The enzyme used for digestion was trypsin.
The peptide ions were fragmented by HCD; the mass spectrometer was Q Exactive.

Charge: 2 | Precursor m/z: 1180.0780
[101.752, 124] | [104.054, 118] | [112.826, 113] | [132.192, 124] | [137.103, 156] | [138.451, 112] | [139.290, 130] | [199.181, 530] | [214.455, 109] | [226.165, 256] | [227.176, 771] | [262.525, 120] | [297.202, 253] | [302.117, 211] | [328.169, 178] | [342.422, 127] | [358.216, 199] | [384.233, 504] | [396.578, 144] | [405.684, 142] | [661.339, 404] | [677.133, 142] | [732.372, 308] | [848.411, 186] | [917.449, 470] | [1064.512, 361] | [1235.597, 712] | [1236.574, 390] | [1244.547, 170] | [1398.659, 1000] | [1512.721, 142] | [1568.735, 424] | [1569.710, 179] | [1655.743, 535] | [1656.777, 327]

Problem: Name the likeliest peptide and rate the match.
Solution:
  IIMTSSASGIYGNFGQANYSAAK(+8.01) (confidence 99%)

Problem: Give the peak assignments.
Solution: 104.05 [imm. M]; 199.18 [a2]; 226.17 [y2]; 227.18 [b2]; 297.20 [y3]; 358.22 [b3]; 384.23 [y4]; 661.34 [y6]; 732.37 [y7]; 848.41 [b9]; 917.45 [y9]; 1064.51 [y10]; 1235.60 [y12]; 1398.66 [y13]; 1568.74 [y15]

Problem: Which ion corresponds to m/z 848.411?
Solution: m/z 848.411 is labelled b9, which refers to the first 9 residues (IIMTSSASG), charge 1+.

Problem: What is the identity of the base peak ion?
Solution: The peak at m/z 1398.659 is the ion y13, which here means the last 13 residues (YGNFGQANYSAAK), charge 1+.